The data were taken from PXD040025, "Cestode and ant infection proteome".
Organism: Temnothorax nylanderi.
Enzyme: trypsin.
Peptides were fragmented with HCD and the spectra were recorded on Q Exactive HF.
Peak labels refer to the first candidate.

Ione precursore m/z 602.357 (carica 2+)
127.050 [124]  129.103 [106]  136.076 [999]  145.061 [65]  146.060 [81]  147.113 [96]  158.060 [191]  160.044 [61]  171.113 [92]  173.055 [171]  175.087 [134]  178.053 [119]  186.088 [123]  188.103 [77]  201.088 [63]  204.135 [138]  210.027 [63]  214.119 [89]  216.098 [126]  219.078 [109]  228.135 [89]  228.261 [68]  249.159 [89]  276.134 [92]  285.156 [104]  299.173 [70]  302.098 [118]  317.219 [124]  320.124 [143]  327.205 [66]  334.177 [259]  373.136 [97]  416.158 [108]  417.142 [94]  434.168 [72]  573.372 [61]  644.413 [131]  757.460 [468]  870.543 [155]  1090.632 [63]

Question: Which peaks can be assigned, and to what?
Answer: 147.113 is y1 | 204.135 is y2 | 317.219 is y3 | 757.460 is y8 | 870.543 is y9 | 1090.632 is y11 | 171.113 is b2 | 334.177 is b3 | 129.103 is y1-H2O | 186.088 is internal GQ | 214.119 is internal GVG | 228.135 is internal QV | 285.156 is internal VGQ | 327.205 is internal LGVG | 136.076 is Imm-Y

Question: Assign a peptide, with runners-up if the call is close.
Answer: LGYLGVGQVIGK (confidence 0.99)